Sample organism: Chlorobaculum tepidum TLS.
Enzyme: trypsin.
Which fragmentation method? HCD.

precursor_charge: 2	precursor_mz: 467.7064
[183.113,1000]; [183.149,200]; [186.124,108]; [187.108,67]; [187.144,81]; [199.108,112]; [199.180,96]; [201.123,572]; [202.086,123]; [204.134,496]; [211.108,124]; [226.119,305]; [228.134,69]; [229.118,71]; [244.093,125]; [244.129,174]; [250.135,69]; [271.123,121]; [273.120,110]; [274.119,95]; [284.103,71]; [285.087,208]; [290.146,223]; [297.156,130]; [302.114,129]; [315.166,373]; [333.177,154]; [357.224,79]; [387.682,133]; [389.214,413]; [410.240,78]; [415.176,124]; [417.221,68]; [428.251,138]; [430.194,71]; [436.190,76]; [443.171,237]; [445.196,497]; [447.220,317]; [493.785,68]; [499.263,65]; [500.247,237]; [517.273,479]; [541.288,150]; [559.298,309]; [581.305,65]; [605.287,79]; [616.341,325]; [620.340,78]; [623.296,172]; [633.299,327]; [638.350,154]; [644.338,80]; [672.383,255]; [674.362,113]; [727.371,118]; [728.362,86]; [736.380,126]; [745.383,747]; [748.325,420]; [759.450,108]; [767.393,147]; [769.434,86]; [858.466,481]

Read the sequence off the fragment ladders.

Neutral precursor mass: 933.398 Da, from m/z 467.7064 at charge 2+.

From the C-terminus, the y series, with water plus one proton (19.018) as its origin:
y2 204.134: +185.116 = perhaps G + K (order unknown)
y3 333.177: +129.043 = E
y4 447.220: +114.043 = N
y5 633.299: +186.079 = W
y6 748.325: +115.026 = D
Gap between the last y ion and the whole peptide (MH+): 186.08 = W

Together the steps give WDWNE[185.116 Da], with each open stretch written as its mass.

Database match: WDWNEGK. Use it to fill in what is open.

GK weighs 185.116, for the gap of 185.116.
Peptide mass: 933.398 Da (calculated).

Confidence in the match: secure
Peaks accounted for: 186.124 = y2-H2O; 187.108 = y2-NH3; 204.134 = y2; 274.119 = a2; 284.103 = b2-H2O; 302.114 = b2; 315.166 = y3-H2O; 333.177 = y3; 430.194 = y4-NH3; 447.220 = y4; 633.299 = y5; 748.325 = y6
Looks chimeric with: EVADKIEVQVDR (3+, m/z 467.58): 229.118 = b2; 290.146 = y2; 389.214 = y3; 517.273 = y4; 616.341 = y5; 745.383 = y6; 858.466 = y7